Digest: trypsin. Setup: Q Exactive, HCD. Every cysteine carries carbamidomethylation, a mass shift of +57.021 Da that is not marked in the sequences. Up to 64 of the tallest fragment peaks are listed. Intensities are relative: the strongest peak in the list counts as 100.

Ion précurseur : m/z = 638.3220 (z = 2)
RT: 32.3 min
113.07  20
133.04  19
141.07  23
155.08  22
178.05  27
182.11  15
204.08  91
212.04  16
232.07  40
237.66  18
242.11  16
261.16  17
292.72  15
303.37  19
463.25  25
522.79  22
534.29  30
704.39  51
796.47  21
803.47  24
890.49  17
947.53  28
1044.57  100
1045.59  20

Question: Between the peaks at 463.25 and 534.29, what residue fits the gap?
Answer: Gap 71.04: alanine (A), residue mass 71.04.

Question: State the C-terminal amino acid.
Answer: Residue: lysine (K).

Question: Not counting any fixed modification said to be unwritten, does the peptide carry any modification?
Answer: No, there is none to report.

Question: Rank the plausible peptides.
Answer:
1) CAPGSVGIATTNK	99%

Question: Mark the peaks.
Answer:
y2	261.16
y4	463.25
y5	534.29
y7	704.39
y8	803.47
y9	890.49
y10	947.53
y11	1044.57
y11(2+)	522.79
b2	232.07
a1	133.04
a2	204.08
int. PG	155.08
int. PGS	242.11

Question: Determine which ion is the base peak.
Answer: The signal at m/z 1044.57 is annotated y11: the last 11 residues (PGSVGIATTNK), charge 1+.

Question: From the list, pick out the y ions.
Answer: y2, y4, y5, y7, y8, y9, y10 and y11.